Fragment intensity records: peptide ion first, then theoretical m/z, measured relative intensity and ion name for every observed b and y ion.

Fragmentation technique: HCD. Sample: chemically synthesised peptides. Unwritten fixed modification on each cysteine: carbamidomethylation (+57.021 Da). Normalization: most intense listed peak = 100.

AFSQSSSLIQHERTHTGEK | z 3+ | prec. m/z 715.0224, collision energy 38
(147.1128 | 22.6) (y1)
(219.1128 | 75.1) (b2)
(276.1554 | 3.1) (y2)
(306.1448 | 11.8) (b3)
(333.1768 | 30.8) (y3)
(434.2245 | 59.2) (y4)
(479.2411 | 2.9) (y8^2+)
(547.7705 | 15.7) (y9^2+)
(571.2834 | 14.2) (y5)
(593.7962 | 2.8) (b11^2+)
(611.7998 | 14.8) (y10^2+)
(668.3419 | 29.6) (y11^2+)
(672.3311 | 12.1) (y6)
(724.8839 | 13.1) (y12^2+)
(768.3999 | 35.1) (y13^2+)
(811.9159 | 45.6) (y14^2+)
(828.4323 | 29.4) (y7)
(855.4213 | 100.0) (b15^2+)
(855.4319 | 100.0) (y15^2+)
(919.4612 | 10.1) (y16^2+)
(957.4749 | 30.1) (y8)
(962.9772 | 54.6) (y17^2+)
(1094.5337 | 62.0) (y9)
(1222.5923 | 44.8) (y10)
(1335.6764 | 15.9) (y11)

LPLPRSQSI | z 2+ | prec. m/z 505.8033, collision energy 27
(132.1019 | 5.7) (y1)
(211.1441 | 36.4) (b2)
(219.1339 | 6.5) (y2)
(324.2282 | 8.0) (b3)
(344.1928 | 2.4) (y6^2+)
(396.7400 | 1.1) (b7^2+)
(400.7349 | 6.3) (y7^2+)
(440.2560 | 5.8) (b8^2+)
(449.2613 | 100.0) (y8^2+)
(687.3784 | 87.9) (y6)
(792.4727 | 5.5) (b7)
(800.4625 | 35.2) (y7)
(879.5047 | 3.9) (b8)
(897.5153 | 34.1) (y8)

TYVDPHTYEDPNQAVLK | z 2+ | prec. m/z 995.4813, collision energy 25
(260.1969 | 13.4) (y2)
(265.1183 | 9.7) (b2)
(359.2653 | 4.5) (y3)
(364.1867 | 3.6) (b3)
(430.3024 | 4.9) (y4)
(479.2137 | 7.1) (b4)
(707.8517 | 3.9) (y12^2+)
(713.3253 | 7.3) (b6)
(756.3781 | 100.0) (y13^2+)
(769.4567 | 40.3) (y7)
(813.8915 | 8.7) (y14^2+)
(814.3730 | 15.3) (b7)
(816.3522 | 10.6) (b14^2+)
(863.4258 | 10.8) (y15^2+)
(977.4363 | 7.0) (b8)
(1013.5262 | 7.7) (y9)
(1106.4789 | 3.9) (b9)
(1176.5895 | 6.5) (y10)
(1221.5059 | 19.9) (b10)
(1277.6372 | 11.7) (y11)
(1414.6962 | 3.5) (y12)
(1511.7489 | 8.9) (y13)
(1626.7759 | 3.5) (y14)
(1730.7656 | 6.4) (b15)

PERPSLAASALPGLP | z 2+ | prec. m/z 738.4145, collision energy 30
(116.0706 | 17.8) (y1)
(227.1026 | 3.1) (b2)
(229.1547 | 11.4) (y2)
(286.1761 | 3.9) (y3)
(383.2289 | 37.1) (y4)
(411.7271 | 5.3) (b8^2+)
(455.2431 | 9.0) (b9^2+)
(490.7616 | 23.9) (b10^2+)
(547.3036 | 11.1) (b11^2+)
(624.3408 | 14.2) (b13^2+)
(751.4097 | 4.6) (b7)
(822.4468 | 4.2) (b8)
(909.4789 | 3.7) (b9)
(980.5160 | 35.6) (b10)
(1093.6000 | 100.0) (b11)
(1247.6743 | 18.6) (b13)
(1360.7583 | 12.7) (b14)

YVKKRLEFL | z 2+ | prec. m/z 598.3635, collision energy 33
(132.1019 | 5.9) (y1)
(263.1390 | 9.1) (b2)
(279.1703 | 8.8) (y2)
(459.2820 | 9.9) (b7^2+)
(467.2976 | 86.8) (y7^2+)
(516.8318 | 20.1) (y8^2+)
(519.3289 | 8.0) (b4)
(532.8162 | 24.1) (b8^2+)
(675.4301 | 5.7) (b5)
(677.3981 | 14.0) (y5)
(805.4930 | 42.8) (y6)
(917.5567 | 11.9) (b7)
(933.5880 | 100.0) (y7)
(1032.6564 | 10.7) (y8)

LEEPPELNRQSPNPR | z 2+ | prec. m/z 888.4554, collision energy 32
(175.1190 | 2.3) (y1)
(243.1339 | 6.8) (b2)
(272.1717 | 6.0) (y2)
(372.1765 | 1.5) (b3)
(483.2674 | 2.9) (y4)
(541.2967 | 8.2) (y9^2+)
(570.2994 | 3.1) (y5)
(698.3580 | 2.7) (y6)
(702.8707 | 100.0) (y12^2+)
(767.3920 | 19.4) (y13^2+)
(1078.5527 | 1.4) (b9)
(1293.6433 | 1.5) (b11)
(1504.7390 | 3.5) (b13)

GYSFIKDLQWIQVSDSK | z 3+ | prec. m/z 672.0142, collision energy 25
(147.1128 | 3.5) (y1)
(221.0921 | 21.1) (b2)
(234.1448 | 11.5) (y2)
(308.1241 | 9.2) (b3)
(388.7111 | 9.4) (y7^2+)
(436.2038 | 16.3) (y4)
(481.7507 | 3.8) (y8^2+)
(526.7742 | 4.8) (b9^2+)
(535.2722 | 27.3) (y5)
(619.8138 | 18.8) (b10^2+)
(663.3308 | 71.9) (y6)
(723.8830 | 14.7) (y12^2+)
(776.4149 | 35.5) (y7)
(780.4250 | 13.5) (y13^2+)
(811.3985 | 2.9) (b7)
(853.9592 | 20.8) (y14^2+)
(897.4753 | 100.0) (y15^2+)
(924.4825 | 12.4) (b8)
(962.4942 | 34.3) (y8)
(1052.5411 | 38.4) (b9)
(1090.5527 | 4.0) (y9)
(1238.6205 | 21.5) (b10)

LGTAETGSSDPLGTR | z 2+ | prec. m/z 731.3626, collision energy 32
(171.1128 | 6.0) (b2)
(175.1190 | 3.7) (y1)
(272.1605 | 13.2) (b3)
(276.1666 | 2.1) (y2)
(333.1881 | 7.6) (y3)
(343.1976 | 3.6) (b4)
(446.2722 | 0.6) (y4)
(472.2402 | 2.5) (b5)
(495.7462 | 0.8) (y10^2+)
(543.3250 | 100.0) (y5)
(658.3519 | 6.6) (y6)
(745.3839 | 12.2) (y7)
(832.4159 | 15.5) (y8)
(889.4374 | 54.4) (y9)
(919.4003 | 1.6) (b10)
(990.4850 | 70.1) (y10)
(1119.5277 | 35.9) (y11)
(1190.5648 | 15.6) (y12)
(1291.6124 | 2.1) (y13)
(1348.6339 | 3.7) (y14)

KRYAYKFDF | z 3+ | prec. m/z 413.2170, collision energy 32
(166.0863 | 100.0) (y1)
(281.1132 | 27.0) (y2)
(285.2033 | 6.0) (b2)
(341.6872 | 7.0) (b5^2+)
(405.7347 | 8.4) (b6^2+)
(428.1816 | 3.1) (y3)
(479.2689 | 12.0) (b7^2+)
(519.3038 | 6.3) (b4)
(536.7823 | 11.5) (b8^2+)
(555.2744 | 13.4) (y8^2+)
(556.2766 | 23.8) (y4)
(682.3671 | 85.6) (b5)
(719.3399 | 7.3) (y5)
(810.4621 | 16.1) (b6)

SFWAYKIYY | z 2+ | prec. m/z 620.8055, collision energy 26
(182.0812 | 75.0) (y1)
(235.1077 | 59.5) (b2)
(345.1445 | 49.3) (y2)
(392.1949 | 1.0) (b6^2+)
(421.1870 | 53.2) (b3)
(448.7369 | 1.0) (b7^2+)
(492.2242 | 33.4) (b4)
(503.7553 | 69.1) (y7^2+)
(530.2686 | 2.2) (b8^2+)
(577.2895 | 4.7) (y8^2+)
(586.3235 | 26.2) (y4)
(655.2875 | 13.5) (b5)
(749.3868 | 80.1) (y5)
(783.3824 | 8.6) (b6)
(820.4240 | 90.9) (y6)
(896.4665 | 66.2) (b7)
(1006.5033 | 100.0) (y7)
(1059.5298 | 37.8) (b8)

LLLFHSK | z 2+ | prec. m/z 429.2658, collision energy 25
(147.1128 | 13.5) (y1)
(227.1754 | 36.2) (b2)
(234.1448 | 5.6) (y2)
(316.1818 | 6.7) (y5^2+)
(340.2595 | 2.5) (b3)
(371.2037 | 13.5) (y3)
(372.7238 | 10.3) (y6^2+)
(518.2722 | 24.9) (y4)
(631.3562 | 100.0) (y5)
(744.4403 | 27.1) (y6)

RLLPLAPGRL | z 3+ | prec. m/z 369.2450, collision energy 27
(132.1019 | 0.6) (y1)
(192.1419 | 0.5) (b3^2+)
(221.6423 | 38.3) (y4^2+)
(240.6683 | 9.8) (b4^2+)
(257.1608 | 1.9) (y5^2+)
(270.1924 | 2.7) (b2)
(288.2030 | 0.7) (y2)
(297.2103 | 0.4) (b5^2+)
(332.7289 | 0.4) (b6^2+)
(345.2245 | 11.7) (y3)
(362.2292 | 0.8) (y7^2+)
(383.2765 | 72.4) (b3)
(442.2773 | 100.0) (y4)
(480.3293 | 2.7) (b4)
(513.3143 | 25.0) (y5)
(593.4133 | 62.3) (b5)
(626.3984 | 3.9) (y6)
(664.4504 | 12.8) (b6)
(723.4512 | 0.4) (y7)

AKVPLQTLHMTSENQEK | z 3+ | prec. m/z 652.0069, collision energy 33
(147.1128 | 10.4) (y1)
(200.1394 | 58.6) (b2)
(276.1554 | 5.4) (y2)
(299.2078 | 42.5) (b3)
(404.2140 | 1.5) (y3)
(518.2569 | 7.0) (y4)
(552.2429 | 4.6) (y9^2+)
(647.2995 | 2.3) (y5)
(659.3088 | 4.0) (y11^2+)
(723.3381 | 10.7) (y12^2+)
(734.3315 | 7.3) (y6)
(775.9034 | 2.0) (b14^2+)
(779.8801 | 9.3) (y13^2+)
(828.4065 | 100.0) (y14^2+)
(835.3792 | 13.3) (y7)
(877.9407 | 25.0) (y15^2+)
(904.4540 | 1.2) (b16^2+)
(966.4197 | 14.1) (y8)
(1103.4786 | 22.6) (y9)
(1216.5626 | 5.2) (y10)
(1317.6104 | 8.0) (y11)
(1445.6689 | 2.9) (y12)
(1558.7529 | 1.1) (y13)